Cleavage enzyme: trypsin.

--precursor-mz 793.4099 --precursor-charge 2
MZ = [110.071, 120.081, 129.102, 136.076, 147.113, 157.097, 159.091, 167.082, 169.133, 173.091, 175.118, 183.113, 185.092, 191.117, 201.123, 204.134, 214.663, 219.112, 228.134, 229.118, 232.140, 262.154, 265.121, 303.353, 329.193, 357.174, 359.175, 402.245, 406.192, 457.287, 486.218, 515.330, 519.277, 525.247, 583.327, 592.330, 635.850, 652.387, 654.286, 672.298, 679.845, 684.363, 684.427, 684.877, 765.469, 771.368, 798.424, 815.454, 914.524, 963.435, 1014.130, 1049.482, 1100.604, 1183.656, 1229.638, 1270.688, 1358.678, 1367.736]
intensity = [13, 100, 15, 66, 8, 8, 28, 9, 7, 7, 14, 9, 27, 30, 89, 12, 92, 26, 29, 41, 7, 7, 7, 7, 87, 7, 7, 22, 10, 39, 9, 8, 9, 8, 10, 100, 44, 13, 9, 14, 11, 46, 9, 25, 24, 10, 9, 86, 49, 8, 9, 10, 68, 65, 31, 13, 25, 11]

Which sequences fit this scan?
GAVEEWVMNIKPGR
Confidence: 99%

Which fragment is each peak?
| m/z | ion |
|---|---|
| 159.091 | immonium W |
| 175.118 | y1 |
| 228.134 | b3 |
| 232.140 | y2 |
| 329.193 | y3 |
| 357.174 | b4 |
| 359.175 | int MNI |
| 457.287 | y4 |
| 486.218 | b5 |
| 654.286 | b6-H2O |
| 672.298 | b6 |
| 679.845 | y11++ |
| 771.368 | b7 |
| 798.424 | y7-NH3 |
| 815.454 | y7 |
| 914.524 | y8 |
| 1100.604 | y9 |
| 1229.638 | y10 |
| 1358.678 | y11 |

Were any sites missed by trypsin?
The peptide contains none.